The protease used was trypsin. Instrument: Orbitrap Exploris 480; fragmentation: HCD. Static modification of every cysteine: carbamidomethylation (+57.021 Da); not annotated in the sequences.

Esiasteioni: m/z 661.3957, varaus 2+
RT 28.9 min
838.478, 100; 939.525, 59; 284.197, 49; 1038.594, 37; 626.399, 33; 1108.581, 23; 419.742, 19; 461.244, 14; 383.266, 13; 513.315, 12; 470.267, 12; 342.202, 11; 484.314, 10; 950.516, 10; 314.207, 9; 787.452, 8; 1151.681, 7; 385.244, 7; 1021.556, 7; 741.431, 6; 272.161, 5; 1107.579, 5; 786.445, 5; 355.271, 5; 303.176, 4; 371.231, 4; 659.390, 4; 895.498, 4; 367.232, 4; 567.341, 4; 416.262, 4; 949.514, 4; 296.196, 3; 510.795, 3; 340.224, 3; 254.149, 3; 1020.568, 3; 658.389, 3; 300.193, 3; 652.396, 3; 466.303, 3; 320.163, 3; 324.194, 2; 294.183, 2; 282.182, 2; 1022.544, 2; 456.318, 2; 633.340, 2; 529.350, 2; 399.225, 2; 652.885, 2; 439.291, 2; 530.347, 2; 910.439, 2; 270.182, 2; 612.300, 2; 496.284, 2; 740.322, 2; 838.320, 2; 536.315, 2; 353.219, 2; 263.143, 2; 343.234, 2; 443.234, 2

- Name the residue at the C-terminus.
  Arginine, R.

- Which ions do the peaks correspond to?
  284.197 -> b3, 296.196 -> IVT-H2O internal, 303.176 -> y2, 314.207 -> IVT internal, 355.271 -> a4, 383.266 -> b4, 416.262 -> y3, 419.742 -> y7²⁺, 456.318 -> a5, 466.303 -> b5-H2O, 470.267 -> y8²⁺, 484.314 -> b5, 496.284 -> y4-NH3, 510.795 -> y9-H2O²⁺, 513.315 -> y4, 567.341 -> y10-H2O²⁺, 626.399 -> y5, 652.396 -> prec-H2O²⁺, 652.885 -> prec-NH3²⁺, 741.431 -> y6, 838.478 -> y7, 939.525 -> y8, 1038.594 -> y9, 1151.681 -> y10

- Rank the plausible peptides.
  AVIVTPDLPLQR
Estimated confidence: almost certain
Other contenders: none in contention
Probable co-eluting peptide: VLSAYQELLAGR/2 at m/z 660.37, with 300.193 -> b3, 371.231 -> b4, 529.350 -> y5, 658.389 -> y6, 786.445 -> y7, 949.514 -> y8, 1107.579 -> y10